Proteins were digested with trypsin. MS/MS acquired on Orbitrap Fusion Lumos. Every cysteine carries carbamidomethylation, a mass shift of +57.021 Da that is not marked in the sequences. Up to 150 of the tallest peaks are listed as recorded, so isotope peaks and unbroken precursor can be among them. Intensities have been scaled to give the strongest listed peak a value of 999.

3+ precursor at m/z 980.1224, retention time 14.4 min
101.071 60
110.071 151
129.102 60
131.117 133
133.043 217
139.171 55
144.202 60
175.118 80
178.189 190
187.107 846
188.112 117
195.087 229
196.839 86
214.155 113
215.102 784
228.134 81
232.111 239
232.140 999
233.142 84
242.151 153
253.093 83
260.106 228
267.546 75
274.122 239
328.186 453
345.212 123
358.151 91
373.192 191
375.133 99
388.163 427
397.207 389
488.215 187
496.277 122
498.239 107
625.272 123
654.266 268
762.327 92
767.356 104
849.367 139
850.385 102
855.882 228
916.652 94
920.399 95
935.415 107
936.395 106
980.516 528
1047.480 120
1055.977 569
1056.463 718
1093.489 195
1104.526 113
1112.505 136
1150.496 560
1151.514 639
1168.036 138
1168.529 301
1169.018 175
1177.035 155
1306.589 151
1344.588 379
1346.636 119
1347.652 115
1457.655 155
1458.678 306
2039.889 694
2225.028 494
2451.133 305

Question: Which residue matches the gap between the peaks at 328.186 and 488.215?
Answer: For a gap of 160.029, the match is cysteine (C) with carbamidomethylation, with residue mass 160.031.

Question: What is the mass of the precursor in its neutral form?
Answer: Applying (m/z − 1.00728) × 3 yields 2937.345 Da.

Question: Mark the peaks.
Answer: 101.071 imm(Q), 110.071 imm(H), 133.043 imm(C(cam)), 175.118 y1, 187.107 a2, 188.112 a2 13C, 195.087 int. GH, 214.155 int. QI-CO, 215.102 b2, 228.134 int. VQ, 232.111 int. CV-CO, 232.140 y2, 233.142 y2 13C, 242.151 int. QI, 253.093 int. HD, 260.106 int. CV, 274.122 int. LC, 328.186 b3, 373.192 int. VLC, 388.163 int. CVQ, 488.215 b4, 625.272 y5, 762.327 y6, 849.367 y7, 1055.977 y19++, 1093.489 y9, 1112.505 y20++, 1150.496 y10, 1168.036 y21-NH3++, 1168.529 y21-NH3++ 13C, 1344.588 y12, 1457.655 y13, 2039.889 y18, 2451.133 y22

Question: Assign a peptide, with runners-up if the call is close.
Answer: DVLCVQIAGLCHDLGHGPFSHMFDGR [0.99]

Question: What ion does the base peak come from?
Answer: At m/z 232.140 the ion is y2, which denotes the last 2 residues (GR), charge 1+.